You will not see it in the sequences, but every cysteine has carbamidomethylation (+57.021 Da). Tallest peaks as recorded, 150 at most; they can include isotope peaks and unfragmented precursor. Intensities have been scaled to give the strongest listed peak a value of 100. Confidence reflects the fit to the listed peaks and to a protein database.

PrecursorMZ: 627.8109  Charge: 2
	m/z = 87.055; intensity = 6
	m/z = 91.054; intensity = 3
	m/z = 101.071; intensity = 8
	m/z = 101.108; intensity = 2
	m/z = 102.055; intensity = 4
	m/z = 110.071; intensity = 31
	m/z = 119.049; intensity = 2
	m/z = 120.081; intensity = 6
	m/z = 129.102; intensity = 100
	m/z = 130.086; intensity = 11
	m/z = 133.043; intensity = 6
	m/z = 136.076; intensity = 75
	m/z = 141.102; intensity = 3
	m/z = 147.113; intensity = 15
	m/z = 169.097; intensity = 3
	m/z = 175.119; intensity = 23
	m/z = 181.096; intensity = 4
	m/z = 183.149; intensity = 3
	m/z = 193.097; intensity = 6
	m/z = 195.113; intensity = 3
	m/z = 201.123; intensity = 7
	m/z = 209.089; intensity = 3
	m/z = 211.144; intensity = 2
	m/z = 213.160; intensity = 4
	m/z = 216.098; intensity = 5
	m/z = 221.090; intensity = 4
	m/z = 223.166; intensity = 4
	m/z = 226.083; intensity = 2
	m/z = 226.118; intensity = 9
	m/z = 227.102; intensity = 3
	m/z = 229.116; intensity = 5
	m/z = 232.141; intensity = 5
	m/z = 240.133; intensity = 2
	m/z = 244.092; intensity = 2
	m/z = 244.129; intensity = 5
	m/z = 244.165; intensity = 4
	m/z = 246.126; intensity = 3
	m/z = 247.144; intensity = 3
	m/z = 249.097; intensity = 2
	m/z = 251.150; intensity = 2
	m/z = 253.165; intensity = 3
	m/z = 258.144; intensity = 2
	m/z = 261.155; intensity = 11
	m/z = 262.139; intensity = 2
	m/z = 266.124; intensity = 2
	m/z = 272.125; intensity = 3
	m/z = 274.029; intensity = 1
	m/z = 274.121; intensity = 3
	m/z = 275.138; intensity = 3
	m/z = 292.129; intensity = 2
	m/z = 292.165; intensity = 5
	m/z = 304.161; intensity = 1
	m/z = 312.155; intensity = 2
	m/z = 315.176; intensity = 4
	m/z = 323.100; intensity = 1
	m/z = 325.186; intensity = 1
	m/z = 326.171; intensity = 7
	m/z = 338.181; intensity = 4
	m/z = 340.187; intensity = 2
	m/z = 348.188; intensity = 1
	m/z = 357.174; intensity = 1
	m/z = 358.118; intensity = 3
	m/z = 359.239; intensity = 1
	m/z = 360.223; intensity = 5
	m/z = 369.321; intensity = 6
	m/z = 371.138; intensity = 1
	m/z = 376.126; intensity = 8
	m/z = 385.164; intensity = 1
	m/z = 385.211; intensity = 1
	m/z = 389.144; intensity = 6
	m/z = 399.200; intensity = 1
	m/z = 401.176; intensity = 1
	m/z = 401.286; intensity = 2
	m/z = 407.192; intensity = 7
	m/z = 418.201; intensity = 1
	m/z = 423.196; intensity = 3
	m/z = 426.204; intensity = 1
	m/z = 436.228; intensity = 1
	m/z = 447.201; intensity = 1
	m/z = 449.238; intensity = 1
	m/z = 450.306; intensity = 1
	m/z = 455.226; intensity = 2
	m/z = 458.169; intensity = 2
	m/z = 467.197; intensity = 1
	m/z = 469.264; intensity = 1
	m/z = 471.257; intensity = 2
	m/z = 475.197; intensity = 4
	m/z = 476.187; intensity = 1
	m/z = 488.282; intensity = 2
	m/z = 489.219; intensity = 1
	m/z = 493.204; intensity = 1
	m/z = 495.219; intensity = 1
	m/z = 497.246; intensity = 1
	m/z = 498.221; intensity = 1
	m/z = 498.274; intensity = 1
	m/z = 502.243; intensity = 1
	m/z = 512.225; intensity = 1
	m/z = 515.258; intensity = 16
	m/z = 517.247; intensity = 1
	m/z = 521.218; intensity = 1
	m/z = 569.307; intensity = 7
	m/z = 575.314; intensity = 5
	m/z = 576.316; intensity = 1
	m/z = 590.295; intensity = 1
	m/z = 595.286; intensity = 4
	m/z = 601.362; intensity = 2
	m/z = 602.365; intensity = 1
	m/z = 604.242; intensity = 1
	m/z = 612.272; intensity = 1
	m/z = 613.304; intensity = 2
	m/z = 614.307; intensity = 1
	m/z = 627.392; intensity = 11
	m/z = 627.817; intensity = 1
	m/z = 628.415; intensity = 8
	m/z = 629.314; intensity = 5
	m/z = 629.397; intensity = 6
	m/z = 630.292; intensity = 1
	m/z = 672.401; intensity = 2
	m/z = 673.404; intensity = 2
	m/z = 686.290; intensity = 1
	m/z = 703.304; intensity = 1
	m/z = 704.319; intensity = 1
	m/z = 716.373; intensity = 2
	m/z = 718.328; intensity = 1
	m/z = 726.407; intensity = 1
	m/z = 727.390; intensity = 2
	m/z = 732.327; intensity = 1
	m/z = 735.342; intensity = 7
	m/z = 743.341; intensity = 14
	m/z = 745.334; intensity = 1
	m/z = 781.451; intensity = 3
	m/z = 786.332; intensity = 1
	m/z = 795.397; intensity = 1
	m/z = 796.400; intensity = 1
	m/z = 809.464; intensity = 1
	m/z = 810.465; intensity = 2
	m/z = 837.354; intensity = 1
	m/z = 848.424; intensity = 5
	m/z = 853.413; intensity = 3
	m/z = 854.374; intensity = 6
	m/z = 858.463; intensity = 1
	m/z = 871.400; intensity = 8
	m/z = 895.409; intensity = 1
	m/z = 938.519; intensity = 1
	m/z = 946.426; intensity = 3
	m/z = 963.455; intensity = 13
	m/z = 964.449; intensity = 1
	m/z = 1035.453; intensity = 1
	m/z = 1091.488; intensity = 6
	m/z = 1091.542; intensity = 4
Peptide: YKDICSQVNK
Confidence: firm
Close rivals: nothing close
Mods: only the fixed ones | Elemental formula: C53H87N15O18S | Mass error: -0.1 ppm | Intensity explained: 46% | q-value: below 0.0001 | Precursor neutral mass: 1253.607 Da | Order not fixed by the main ion series: none
Fragment matches: 129.102 y1-H2O+, 136.076 Y immonium, 147.113 y1+, 963.455 y8+, 261.155 y2+, 130.086 y1-NH3+, 376.126 internal CSQ, 101.071 Q immonium, 407.192 b3+, 735.342 y6+, 87.055 N immonium, 1091.488 b9-NH3+, 133.043 C(cam) immonium, 244.129 y2-NH3+, 292.165 b2+, 360.223 y3+, 848.424 y7+, 575.314 y5+, 1091.542 y9+, 475.197 internal CSQV, 275.138 b2-NH3+, 358.118 internal CSQ-H2O, 946.426 y8-NH3+, 101.108 K immonium, 471.257 y4-NH3+, 488.282 y4+, 576.316 y5+ M+1, 489.219 b8-NH3++
Probable co-eluting peptide: YGYQNNPNER, 2+, precursor 627.78. Ions: 175.119 y1+, 221.090 b2+, 304.161 y2+, 418.201 y3+, 515.258 y4+, 743.341 y6+, 837.354 b7+, 871.400 y7+

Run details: The origin of the sample is Schistosoma mansoni. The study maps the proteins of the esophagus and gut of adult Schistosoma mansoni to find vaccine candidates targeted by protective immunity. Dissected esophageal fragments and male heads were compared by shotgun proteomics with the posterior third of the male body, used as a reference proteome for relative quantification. For digestion, trypsin was used.